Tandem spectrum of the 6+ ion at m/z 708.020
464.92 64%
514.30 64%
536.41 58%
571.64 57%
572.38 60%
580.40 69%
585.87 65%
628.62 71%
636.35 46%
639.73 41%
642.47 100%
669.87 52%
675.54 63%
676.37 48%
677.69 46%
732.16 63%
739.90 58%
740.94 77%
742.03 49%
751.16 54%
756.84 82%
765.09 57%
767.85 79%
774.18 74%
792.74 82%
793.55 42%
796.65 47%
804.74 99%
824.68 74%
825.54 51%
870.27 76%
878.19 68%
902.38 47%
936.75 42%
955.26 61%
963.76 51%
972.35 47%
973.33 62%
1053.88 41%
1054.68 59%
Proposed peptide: [iTRAQ8plex]-FQSSAVM[Oxidation]ALQEAC[Carbamidomethyl]ESYLVGLFEDTNLC[Carbamidomethyl]AIH[Oxidation]AK[iTRAQ8plex] - doubtful
Measured neutral mass: 4242.076 Da
Ions assigned: b2+ (580.40); y3+ (675.54)

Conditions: The specimen is from Rattus rattus. Sample details: material: INS-1E insulinoma cells; strain: INS-1E. Digestion enzyme: trypsin. Fragment spectra were generated by CID and measured on LTQ Orbitrap Velos. Fragment masses are of low resolution, good to about 0.5 m/z.